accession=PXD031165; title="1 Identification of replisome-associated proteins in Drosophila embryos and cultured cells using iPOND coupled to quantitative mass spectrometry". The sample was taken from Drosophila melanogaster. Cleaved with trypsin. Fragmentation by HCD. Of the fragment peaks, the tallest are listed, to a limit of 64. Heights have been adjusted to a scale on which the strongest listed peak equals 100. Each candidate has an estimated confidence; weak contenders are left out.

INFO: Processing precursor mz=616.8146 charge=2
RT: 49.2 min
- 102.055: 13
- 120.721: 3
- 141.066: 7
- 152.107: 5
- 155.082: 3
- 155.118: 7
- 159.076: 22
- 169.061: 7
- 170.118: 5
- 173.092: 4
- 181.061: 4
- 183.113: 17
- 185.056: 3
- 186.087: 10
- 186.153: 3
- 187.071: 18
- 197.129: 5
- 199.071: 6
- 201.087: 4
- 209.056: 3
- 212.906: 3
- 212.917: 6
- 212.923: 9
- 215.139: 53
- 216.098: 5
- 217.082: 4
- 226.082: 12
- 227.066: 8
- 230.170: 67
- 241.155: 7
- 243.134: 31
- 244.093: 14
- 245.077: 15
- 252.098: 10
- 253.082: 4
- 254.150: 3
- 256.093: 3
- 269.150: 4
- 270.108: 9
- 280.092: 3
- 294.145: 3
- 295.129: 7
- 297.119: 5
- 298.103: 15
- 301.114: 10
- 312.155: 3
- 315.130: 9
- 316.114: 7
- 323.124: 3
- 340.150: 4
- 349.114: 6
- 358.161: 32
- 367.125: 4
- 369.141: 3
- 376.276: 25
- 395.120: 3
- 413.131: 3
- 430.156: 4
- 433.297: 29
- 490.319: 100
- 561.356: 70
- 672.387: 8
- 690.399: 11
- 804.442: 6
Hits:
  LEDANEAGGK[+229.1629] [90%]
Cleavages seen: 8 of 9
Organism: Drosophila melanogaster
Residues whose order the peaks leave open: L1-E2
Peak assignments:
376.276: y1
433.297: y2
490.319: y3
561.356: y4
690.399: y5
804.442: y6
243.134: b2
358.161: b3
672.387: y5-H2O
340.150: b3-H2O
215.139: a2
159.076: DA-CO internal
173.092: EA-CO internal
186.087: AN internal
187.071: DA internal
201.087: EA internal
216.098: NE-CO internal
217.082: ED-CO internal
226.082: NE-H2O internal
227.066: ED-H2O internal
244.093: NE internal
245.077: ED internal
297.119: ANE-H2O internal
298.103: EDA-H2O internal
301.114: DAN internal
315.130: ANE internal
316.114: EDA internal
430.156: EDAN internal
102.055: Imm-E
230.170: intact tag